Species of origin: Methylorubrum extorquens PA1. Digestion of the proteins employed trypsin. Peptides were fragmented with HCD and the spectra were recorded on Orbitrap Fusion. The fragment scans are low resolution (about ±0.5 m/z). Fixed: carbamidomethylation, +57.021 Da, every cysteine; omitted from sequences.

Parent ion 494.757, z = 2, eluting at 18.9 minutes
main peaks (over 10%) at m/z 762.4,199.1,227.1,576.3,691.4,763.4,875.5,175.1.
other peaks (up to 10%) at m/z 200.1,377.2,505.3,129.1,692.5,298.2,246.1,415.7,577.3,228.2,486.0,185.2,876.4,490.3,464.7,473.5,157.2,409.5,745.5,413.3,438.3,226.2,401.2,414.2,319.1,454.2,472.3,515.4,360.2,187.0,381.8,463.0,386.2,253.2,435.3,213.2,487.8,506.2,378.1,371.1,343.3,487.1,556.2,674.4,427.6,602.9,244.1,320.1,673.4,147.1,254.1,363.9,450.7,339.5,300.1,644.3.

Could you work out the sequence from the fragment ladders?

The neutral mass calculated from the precursor m/z 494.757 and charge 2+ is 987.499 Da.

y series read C-terminus first; origin at water plus a proton (19.018):
y1 175.1: +156.1 = R
y3 377.2: +202.1 = a gap, perhaps A + M, or D + S, or T + T
y4 505.3: +128.1 = K/Q
y5 576.3: +71.0 = A
y6 691.4: +115.1 = D
y7 762.4: +71.0 = A
y8 875.5: +113.1 = L/I
Beyond the last y ion, up to the whole peptide (MH+): 113.0 = L/I

b-ion ladder, read starting at the N-terminus, from a single proton (1.007):
b2 227.1: +226.1 = a gap, perhaps E + P, or L/I + L/I
b3 298.2: +71.1 = A
b4 413.3: +115.1 = D

Sequence with mass gaps: LLADA(K/Q)(202.1 Da)R. Read L as L or I.

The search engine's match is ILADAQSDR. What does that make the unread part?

SD accounts for the 202.1 gap (calc. 202.059).
Total: 987.499 Da calculated, 987.499 Da from the precursor.

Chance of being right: 0.99
Ion assignments:
175.1  y1
377.2  y3
505.3  y4
576.3  y5
691.4  y6
762.4  y7
381.8  y7++
875.5  y8
438.3  y8++
227.1  b2
298.2  b3
413.3  b4
157.2  y1-H2O
360.2  y3-NH3
199.1  a2
486.0  p-H2O++
378.1  y3 13C
506.2  y4 13C
577.3  y5 13C
692.5  y6 13C
763.4  y7 13C
876.4  y8 13C